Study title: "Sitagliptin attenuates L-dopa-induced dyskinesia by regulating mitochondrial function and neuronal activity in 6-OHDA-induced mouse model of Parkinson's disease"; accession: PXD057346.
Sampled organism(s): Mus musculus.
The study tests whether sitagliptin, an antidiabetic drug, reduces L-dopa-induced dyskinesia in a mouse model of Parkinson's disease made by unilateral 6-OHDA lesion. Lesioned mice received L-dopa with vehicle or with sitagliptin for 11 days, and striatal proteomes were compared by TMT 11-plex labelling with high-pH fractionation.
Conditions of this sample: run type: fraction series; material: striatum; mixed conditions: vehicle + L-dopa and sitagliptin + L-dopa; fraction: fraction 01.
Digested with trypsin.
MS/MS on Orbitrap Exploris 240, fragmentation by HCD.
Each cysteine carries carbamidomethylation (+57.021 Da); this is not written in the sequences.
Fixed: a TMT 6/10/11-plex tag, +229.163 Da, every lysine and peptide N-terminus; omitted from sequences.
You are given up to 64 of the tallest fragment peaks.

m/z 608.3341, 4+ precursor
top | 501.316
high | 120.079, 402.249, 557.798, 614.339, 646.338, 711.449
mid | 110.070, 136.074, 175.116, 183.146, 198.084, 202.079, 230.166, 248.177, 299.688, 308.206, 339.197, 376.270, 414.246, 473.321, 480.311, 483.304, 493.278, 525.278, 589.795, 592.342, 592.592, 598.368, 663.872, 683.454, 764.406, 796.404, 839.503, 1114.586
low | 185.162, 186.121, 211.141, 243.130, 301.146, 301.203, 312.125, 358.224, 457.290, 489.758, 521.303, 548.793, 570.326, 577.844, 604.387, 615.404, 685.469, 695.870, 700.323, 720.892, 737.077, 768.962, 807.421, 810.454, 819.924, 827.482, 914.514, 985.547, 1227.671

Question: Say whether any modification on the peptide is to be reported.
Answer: Yes. What should be reported: oxidation on M16.

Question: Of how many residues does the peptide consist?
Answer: 18 residues.

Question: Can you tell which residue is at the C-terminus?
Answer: That is arginine (R).

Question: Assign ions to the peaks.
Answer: b3 = 501.32; b5 = 711.45; y9-CH4SO^2+ = 614.34; b2 = 402.25; y8-CH4SO^2+ = 557.80; y9^2+ = 646.34; a3 = 473.32; cleaved tag = 230.17; y7-CH4SO^2+ = 493.28; internal-SN = 202.08; a5 = 683.45; y12-CH4SO^2+ = 764.41; y8^2+ = 589.80; internal-PLQ = 339.20; y8-CH4SO = 1114.59; y1 = 175.12; b3-H2O = 483.30; b6 = 839.50; y10-CH4SO^2+ = 663.87; internal-PL-CO = 183.15; y7^2+ = 525.28; b4 = 598.37; y12^2+ = 796.40; y7-CH4SO = 985.55; internal-SNV = 301.15; b1 = 301.20; y9-CH4SO = 1227.67; y5-CH4SO = 827.48; y10^2+ = 695.87; internal-PL = 211.14; internal-IE = 243.13; y3-CH4SO = 615.40; y6^2+ = 489.76; y6-CH4SO = 914.51

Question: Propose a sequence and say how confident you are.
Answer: ATVPLQSNVIEASPDM(ox)KR
Match confidence: secure, 99%
Other possibilities: n/a

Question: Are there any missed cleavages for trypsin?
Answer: missed=1; after K17.